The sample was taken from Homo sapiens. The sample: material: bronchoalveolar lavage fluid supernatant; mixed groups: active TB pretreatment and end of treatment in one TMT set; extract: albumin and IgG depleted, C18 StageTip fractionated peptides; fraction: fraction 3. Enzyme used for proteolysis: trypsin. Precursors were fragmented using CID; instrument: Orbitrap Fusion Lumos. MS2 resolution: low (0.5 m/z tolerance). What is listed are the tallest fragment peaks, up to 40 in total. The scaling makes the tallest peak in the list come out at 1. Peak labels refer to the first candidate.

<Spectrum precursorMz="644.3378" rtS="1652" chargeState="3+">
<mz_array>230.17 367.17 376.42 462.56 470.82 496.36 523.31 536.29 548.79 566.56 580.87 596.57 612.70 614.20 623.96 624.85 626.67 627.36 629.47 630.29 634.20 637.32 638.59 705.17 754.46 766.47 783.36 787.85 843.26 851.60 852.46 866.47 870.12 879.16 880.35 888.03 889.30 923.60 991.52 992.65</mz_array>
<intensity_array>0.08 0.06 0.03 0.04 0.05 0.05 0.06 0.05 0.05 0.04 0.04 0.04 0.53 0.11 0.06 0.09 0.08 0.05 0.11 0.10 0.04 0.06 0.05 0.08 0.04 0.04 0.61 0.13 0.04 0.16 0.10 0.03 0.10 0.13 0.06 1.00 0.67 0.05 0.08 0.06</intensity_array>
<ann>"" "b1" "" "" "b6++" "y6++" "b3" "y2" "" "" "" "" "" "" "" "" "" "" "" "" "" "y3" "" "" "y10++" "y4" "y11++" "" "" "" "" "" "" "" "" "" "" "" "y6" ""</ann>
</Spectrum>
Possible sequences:
- (tmt)-HGVTC(cam)RPQETC(cam)K(tmt) (0.99)
Modifications: a TMT 6/10/11-plex tag on the N-terminus, carbamidomethylation on C5, carbamidomethylation on C11 and a TMT 6/10/11-plex tag on K12 | Molecular formula: C74[13C]8H137N23[15N]2O24S2 | Organism: Homo sapiens | Measured neutral mass: 1929.992 Da | Termini: one end was not made by the enzyme